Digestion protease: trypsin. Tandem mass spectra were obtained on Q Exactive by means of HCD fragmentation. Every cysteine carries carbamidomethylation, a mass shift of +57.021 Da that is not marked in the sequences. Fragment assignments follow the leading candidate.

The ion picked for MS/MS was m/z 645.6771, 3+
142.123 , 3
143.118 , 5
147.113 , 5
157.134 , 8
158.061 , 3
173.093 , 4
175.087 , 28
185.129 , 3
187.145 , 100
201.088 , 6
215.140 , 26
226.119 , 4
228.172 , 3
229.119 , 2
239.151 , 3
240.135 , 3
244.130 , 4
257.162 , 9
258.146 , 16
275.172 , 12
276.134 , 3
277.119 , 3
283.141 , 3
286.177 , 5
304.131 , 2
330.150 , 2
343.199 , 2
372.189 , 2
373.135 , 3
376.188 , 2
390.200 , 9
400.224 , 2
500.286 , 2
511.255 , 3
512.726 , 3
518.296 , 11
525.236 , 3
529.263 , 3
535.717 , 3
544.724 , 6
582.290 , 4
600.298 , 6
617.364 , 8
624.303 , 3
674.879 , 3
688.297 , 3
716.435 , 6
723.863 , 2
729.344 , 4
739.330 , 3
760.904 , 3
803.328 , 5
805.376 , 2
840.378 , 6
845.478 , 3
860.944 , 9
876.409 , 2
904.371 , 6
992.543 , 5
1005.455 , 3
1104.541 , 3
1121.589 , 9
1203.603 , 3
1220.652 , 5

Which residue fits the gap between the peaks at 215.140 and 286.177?
Subtraction gives 71.037, which matches the residue mass of alanine (A) (71.037).

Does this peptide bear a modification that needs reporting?
No, none to report.

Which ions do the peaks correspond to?
y1 = 147.11, y2 = 275.17, y3 = 390.20, y4 = 518.30, y5 = 617.36, y6 = 716.44, y7 = 845.48, y8 = 992.54, y9 = 1121.59, y10 = 1220.65, y11^2 = 674.88, y13^2 = 760.90, y15^2 = 860.94, b2 = 215.14, b3 = 286.18, y2-18 = 257.16, y2-17 = 258.15, y3-18 = 372.19, y4-18 = 500.29, a2 = 187.15, internal-LA-28 = 157.13, internal-AE-28 = 173.09, internal-LA = 185.13, internal-AE = 201.09, internal-KV = 228.17, internal-VE = 229.12, internal-DK = 244.13, internal-EF = 277.12, internal-DKV = 343.20, internal-AEGD = 373.14, internal-VEF = 376.19

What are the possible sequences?
TLAEGDKVEFEVVKDQK
Chance of being right: 0.99

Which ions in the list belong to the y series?
y1, y2, y3, y4, y5, y6, y7, y8, y9, y10, y11, y13 and y15.

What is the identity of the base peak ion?
The signal at m/z 187.145 is annotated a2: the first 2 residues (TL), charge 1+, minus CO.